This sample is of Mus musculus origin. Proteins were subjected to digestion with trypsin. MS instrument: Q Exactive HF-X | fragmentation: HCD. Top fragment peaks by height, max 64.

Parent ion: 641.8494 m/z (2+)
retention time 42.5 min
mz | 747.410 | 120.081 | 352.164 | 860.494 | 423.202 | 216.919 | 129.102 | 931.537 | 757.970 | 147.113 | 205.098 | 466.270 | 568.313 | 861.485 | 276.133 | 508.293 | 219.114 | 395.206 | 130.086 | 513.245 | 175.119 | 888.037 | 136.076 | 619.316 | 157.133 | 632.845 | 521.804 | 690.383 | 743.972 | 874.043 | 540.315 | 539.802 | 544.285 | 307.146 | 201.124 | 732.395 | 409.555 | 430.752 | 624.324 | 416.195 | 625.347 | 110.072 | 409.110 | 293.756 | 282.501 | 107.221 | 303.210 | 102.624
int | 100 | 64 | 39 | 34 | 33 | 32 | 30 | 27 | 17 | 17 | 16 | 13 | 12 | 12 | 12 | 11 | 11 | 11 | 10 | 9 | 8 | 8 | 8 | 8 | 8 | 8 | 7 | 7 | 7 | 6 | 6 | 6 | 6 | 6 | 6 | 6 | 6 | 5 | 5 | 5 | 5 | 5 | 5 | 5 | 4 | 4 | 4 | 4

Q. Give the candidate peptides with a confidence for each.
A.
* FGFAIGSQTARK (almost certain)

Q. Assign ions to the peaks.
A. imm(F) at 120.08 | y1-H2O at 129.10 | y1-NH3 at 130.09 | y1 at 147.11 | b2 at 205.10 | internal-FA at 219.11 | internal-GFA at 276.13 | y2 at 303.21 | b3 at 352.16 | a4 at 395.21 | b4 at 423.20 | y8 2+ at 430.75 | y9 2+ at 466.27 | y10 2+ at 539.80 | y11 2+ at 568.31 | p-H2O 2+ at 632.85 | y6 at 690.38 | y7 at 747.41 | y8 at 860.49 | y9 at 931.54

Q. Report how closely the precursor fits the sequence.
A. With a calculated m/z of 641.8488, the error comes to +1.0 ppm.

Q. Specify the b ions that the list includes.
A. b2, b3 and b4.

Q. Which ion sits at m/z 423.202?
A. m/z 423.202 is due to b4, that is, the first 4 residues (FGFA), charge 1+.